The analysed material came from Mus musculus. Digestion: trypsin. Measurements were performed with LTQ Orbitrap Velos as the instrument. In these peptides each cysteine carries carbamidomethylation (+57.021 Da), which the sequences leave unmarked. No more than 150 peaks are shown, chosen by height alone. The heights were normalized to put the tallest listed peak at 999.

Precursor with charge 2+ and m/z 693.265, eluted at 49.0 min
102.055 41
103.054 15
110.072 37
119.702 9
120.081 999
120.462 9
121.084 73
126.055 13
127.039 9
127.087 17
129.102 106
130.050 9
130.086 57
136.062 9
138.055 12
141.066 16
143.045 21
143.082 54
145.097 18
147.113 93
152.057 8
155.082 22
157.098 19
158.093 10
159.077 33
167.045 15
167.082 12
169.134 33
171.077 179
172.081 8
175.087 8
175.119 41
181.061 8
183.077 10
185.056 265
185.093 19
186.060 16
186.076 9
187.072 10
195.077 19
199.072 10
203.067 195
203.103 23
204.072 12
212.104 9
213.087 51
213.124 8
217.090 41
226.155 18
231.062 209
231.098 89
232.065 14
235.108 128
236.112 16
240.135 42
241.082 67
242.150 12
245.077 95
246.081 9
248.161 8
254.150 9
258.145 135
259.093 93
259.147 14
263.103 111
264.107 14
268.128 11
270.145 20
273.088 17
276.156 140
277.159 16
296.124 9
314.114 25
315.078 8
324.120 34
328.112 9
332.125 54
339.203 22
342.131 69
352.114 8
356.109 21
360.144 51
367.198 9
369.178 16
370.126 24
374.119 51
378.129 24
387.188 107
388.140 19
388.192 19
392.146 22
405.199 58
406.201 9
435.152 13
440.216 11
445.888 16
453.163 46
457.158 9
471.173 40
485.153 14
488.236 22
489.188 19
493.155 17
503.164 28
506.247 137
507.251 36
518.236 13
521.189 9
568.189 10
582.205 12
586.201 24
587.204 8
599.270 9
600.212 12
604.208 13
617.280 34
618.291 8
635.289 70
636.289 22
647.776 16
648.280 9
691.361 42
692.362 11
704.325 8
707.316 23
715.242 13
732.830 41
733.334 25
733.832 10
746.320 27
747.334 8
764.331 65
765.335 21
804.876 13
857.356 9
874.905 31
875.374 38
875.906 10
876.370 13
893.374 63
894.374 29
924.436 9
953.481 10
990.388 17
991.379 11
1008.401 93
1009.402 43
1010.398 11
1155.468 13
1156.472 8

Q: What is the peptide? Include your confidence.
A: DDFDEEETEEK [very strong]

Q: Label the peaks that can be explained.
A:
imm F: 120.081
b2: 231.062
a2: 203.067
y2: 276.156
y4: 506.247
y2-18: 258.145
int DF-28: 235.108
int DF: 263.103
y3-18: 387.188
y1-18: 129.102
int DE: 245.077
y1: 147.113
y8: 1008.401
int EE: 259.093
int ET: 231.098
imm F M+1: 121.084
y5: 635.289
int EE-18: 241.082
y6: 764.331
y7: 893.374
y3: 405.199
y1-17: 130.086
int ET-18: 213.087
int DEE: 374.119
y8 M+1: 1009.402
imm E: 102.055
y4 M+1: 507.251
y5-18: 617.280
y7 M+1: 894.374
int DEEE: 503.164
y6-18: 746.320
b3: 378.129
int ET-28: 203.103
int FDE: 392.146
y5 M+1: 636.289
y4-18: 488.236
y6 M+1: 765.335
int DEE-18: 356.109
y3-18 M+1: 388.192
b4: 493.155
y8-18: 990.388
int DF-28 M+1: 236.112
y2 M+1: 277.159
b2 M+1: 232.065
int DF M+1: 264.107
y2-18 M+1: 259.147
y9: 1155.468
a2 M+1: 204.072
y8-17: 991.379
y8 M+2: 1010.398
int FDEE: 521.189
y3 M+1: 406.201
int DE M+1: 246.081
y9 M+1: 1156.472

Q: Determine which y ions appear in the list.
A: y1, y2, y3, y4, y5, y6, y7, y8 and y9.

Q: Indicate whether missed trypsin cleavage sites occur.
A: Count: 0.